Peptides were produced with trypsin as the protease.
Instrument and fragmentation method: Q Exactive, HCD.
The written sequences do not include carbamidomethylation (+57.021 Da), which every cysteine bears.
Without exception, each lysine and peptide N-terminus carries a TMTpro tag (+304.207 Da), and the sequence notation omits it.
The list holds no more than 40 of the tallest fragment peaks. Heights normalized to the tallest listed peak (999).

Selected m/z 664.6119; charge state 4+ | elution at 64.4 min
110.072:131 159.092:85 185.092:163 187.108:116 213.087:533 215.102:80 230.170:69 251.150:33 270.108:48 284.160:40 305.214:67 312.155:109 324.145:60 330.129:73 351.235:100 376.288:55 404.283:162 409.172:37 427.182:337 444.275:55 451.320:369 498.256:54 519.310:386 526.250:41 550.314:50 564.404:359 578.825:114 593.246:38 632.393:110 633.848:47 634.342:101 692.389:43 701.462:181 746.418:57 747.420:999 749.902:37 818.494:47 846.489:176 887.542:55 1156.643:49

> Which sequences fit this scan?
VDIDVPDVDVQGPDWHLK
How sure: 99%

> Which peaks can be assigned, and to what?
110.072 → imm(H)
159.092 → imm(W)
185.092 → PD-CO internal
187.108 → DV-CO internal
213.087 → PD internal
215.102 → DV internal
251.150 → HL internal
270.108 → GPD internal
305.214 → cleaved tag
312.155 → DVP internal
324.145 → WH internal
330.129 → DVD internal
351.235 → y3^2+
376.288 → a1
404.283 → b1
427.182 → DVPD internal
444.275 → y4^2+
451.320 → y1
519.310 → b2
526.250 → PDVDV internal
550.314 → y6^2+
564.404 → y2
578.825 → y7^2+
632.393 → b3
633.848 → y8-H2O^2+
634.342 → y8-NH3^2+
692.389 → y9^2+
701.462 → y3
747.420 → b4
749.902 → y10^2+
818.494 → a5
846.489 → b5
887.542 → y4
1156.643 → y7